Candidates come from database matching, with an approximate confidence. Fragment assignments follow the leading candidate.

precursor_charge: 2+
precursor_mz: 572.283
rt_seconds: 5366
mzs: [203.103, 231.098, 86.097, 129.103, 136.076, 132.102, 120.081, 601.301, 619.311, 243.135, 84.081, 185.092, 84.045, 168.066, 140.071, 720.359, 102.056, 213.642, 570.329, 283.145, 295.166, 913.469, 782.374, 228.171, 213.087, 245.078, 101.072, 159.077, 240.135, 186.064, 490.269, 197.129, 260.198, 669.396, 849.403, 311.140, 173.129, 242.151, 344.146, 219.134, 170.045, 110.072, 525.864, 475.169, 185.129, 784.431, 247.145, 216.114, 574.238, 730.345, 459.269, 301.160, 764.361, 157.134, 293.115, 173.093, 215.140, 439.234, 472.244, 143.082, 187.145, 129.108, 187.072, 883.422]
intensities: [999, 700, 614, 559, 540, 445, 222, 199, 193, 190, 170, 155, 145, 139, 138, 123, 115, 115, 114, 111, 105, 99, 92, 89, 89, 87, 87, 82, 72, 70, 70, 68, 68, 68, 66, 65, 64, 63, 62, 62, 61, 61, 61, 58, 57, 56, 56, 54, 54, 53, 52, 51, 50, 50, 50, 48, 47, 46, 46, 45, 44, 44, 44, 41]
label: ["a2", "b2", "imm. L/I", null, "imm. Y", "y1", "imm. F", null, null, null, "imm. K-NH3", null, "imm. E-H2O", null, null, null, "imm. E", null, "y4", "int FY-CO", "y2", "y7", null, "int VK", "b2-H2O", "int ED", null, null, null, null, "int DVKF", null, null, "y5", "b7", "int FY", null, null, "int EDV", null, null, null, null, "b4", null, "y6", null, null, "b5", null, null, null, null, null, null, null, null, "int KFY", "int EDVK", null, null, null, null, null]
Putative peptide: TEEDVKFYL
Match confidence: 99%
Matched intensity: 60%; Residues the ladder does not order: T1-E2, K6-F7

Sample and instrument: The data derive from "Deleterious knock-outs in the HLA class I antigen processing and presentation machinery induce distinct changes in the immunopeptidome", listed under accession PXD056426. Species sampled: Homo sapiens. Conditions of this sample: strain: HAP1; material: cultured cells; extract: HLA class I immunopeptides (W6/32 immunoprecipitation). A protease was not used on the sample before the peptides were measured. The peptide ions were fragmented by HCD; the mass spectrometer was Q Exactive HF.